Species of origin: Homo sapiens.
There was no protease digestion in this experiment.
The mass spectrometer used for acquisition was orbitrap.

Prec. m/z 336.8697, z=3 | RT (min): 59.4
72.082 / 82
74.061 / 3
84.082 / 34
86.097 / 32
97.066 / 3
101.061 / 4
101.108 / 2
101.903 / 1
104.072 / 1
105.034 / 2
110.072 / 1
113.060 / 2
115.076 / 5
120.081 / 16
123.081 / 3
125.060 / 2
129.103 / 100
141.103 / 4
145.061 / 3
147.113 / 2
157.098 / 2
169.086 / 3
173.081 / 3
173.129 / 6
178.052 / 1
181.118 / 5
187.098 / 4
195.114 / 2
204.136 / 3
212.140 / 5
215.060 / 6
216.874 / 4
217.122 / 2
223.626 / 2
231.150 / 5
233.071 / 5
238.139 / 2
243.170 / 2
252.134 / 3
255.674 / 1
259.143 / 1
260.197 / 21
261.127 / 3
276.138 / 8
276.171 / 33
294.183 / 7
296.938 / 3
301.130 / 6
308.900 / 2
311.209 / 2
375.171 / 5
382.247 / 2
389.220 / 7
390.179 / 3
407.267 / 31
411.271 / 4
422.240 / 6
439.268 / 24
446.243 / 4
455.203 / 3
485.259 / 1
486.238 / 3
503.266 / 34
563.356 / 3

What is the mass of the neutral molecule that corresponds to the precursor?
The expression (m/z − 1.00728) × 3 evaluates to 1007.587 Da.

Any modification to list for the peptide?
Yes, modified as follows: oxidation on M2.

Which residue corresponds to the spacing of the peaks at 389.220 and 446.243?
Peak-to-peak difference 57.023; matches glycine (G), residue mass 57.021.

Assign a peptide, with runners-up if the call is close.
KM[Oxidation]LGGVFKI
Conf.: confident, 99%

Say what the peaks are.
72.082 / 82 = immonium V
74.061 / 3 = n/a
84.082 / 34 = immonium K-NH3
86.097 / 32 = immonium L/I
97.066 / 3 = n/a
101.061 / 4 = n/a
101.108 / 2 = a1+
101.903 / 1 = n/a
104.072 / 1 = n/a
105.034 / 2 = n/a
110.072 / 1 = n/a
113.060 / 2 = n/a
115.076 / 5 = n/a
120.081 / 16 = immonium F
123.081 / 3 = n/a
125.060 / 2 = n/a
129.103 / 100 = internal-GV-CO
141.103 / 4 = n/a
145.061 / 3 = n/a
147.113 / 2 = n/a
157.098 / 2 = internal-GV
169.086 / 3 = n/a
173.081 / 3 = n/a
173.129 / 6 = n/a
178.052 / 1 = n/a
181.118 / 5 = n/a
187.098 / 4 = n/a
195.114 / 2 = b3++
204.136 / 3 = y3++
212.140 / 5 = b2-CH4SO+
215.060 / 6 = n/a
216.874 / 4 = n/a
217.122 / 2 = n/a
223.626 / 2 = b4++
231.150 / 5 = n/a
233.071 / 5 = n/a
238.139 / 2 = n/a
243.170 / 2 = y2-NH3+
252.134 / 3 = b5++
255.674 / 1 = n/a
259.143 / 1 = n/a
260.197 / 21 = y2+
261.127 / 3 = internal-M[Oxidation]L
276.138 / 8 = b2+
276.171 / 33 = internal-FK
294.183 / 7 = n/a
296.938 / 3 = n/a
301.130 / 6 = n/a
308.900 / 2 = n/a
311.209 / 2 = n/a
375.171 / 5 = internal-M[Oxidation]LGG
382.247 / 2 = b4-CH4SO+
389.220 / 7 = b3+
390.179 / 3 = n/a
407.267 / 31 = y3+
411.271 / 4 = n/a
422.240 / 6 = n/a
439.268 / 24 = b5-CH4SO+
446.243 / 4 = b4+
455.203 / 3 = n/a
485.259 / 1 = b5-H2O+
486.238 / 3 = b5-NH3+
503.266 / 34 = b5+
563.356 / 3 = y5+

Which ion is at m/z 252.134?
m/z 252.134 is due to b5++, that is, the first 5 residues (KMLGG), charge 2+.

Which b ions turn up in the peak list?
b2, b3, b4 and b5.